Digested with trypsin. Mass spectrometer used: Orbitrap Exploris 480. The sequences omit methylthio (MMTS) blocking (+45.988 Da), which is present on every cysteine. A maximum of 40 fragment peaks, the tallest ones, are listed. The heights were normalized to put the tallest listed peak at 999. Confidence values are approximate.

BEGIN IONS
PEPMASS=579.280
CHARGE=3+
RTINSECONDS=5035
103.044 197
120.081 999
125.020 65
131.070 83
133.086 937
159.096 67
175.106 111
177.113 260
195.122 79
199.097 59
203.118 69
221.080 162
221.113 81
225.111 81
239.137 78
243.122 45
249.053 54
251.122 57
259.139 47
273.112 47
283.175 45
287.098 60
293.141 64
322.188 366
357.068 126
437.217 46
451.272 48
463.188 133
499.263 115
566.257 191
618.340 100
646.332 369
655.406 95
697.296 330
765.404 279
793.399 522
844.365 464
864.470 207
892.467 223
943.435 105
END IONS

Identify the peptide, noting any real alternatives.
RPSSAFFVFMEDFR
Est. probability: 99%

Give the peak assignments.
322.188 y2, 437.217 y3, 566.257 y4, 697.296 y5, 844.365 y6, 943.435 y7, 499.263 b5, 646.332 b6, 793.399 b7, 892.467 b8, 618.340 a6, 765.404 a7, 864.470 a8, 120.081 immonium F